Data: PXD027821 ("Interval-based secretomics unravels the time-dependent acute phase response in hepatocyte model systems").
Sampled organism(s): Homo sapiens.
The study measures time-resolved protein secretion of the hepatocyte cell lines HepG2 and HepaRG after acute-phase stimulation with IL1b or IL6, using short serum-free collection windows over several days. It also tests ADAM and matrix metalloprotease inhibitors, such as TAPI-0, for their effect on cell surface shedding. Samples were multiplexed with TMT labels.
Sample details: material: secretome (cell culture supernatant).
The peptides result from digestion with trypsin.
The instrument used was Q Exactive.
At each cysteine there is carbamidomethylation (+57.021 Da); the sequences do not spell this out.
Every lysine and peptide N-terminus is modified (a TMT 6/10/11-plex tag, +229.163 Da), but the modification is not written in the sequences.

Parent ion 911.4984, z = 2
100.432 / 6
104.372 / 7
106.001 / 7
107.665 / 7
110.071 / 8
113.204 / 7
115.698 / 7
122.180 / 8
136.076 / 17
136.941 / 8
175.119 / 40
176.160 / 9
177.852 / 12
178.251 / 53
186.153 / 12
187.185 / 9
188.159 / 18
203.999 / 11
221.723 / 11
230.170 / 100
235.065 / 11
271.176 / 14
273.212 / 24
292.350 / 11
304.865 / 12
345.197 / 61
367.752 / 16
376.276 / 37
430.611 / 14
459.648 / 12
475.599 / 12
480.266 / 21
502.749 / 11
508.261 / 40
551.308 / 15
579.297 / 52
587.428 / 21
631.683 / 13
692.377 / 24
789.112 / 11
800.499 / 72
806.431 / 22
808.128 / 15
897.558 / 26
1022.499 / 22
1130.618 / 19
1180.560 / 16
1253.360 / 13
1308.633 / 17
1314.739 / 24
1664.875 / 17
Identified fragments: {"imm(Y)": 136.076, "y1": 175.119, "whole tag": 230.170, "y2-NH3": 271.176, "b1": 345.197, "a2": 480.266, "b2": 508.261, "a3": 551.308, "b3": 579.297, "b4": 692.377, "y8": 800.499, "b5": 806.431, "b7": 1022.499, "y11": 1130.618, "b9": 1180.560, "b11": 1308.633, "y13": 1314.739}
Candidates, best first: {"DYALNTDSAAGLLIR": 0.99}
Formula: C77[13C]4H133N20[15N]O26 | Monoisotopic mass: 1820.9835 Da | Explained intensity: 55% | Cleavages seen: 9 of 14 | Measured neutral mass: 1820.982 Da | Residues the ladder does not order: T6-D7, S8-A9, A10-G11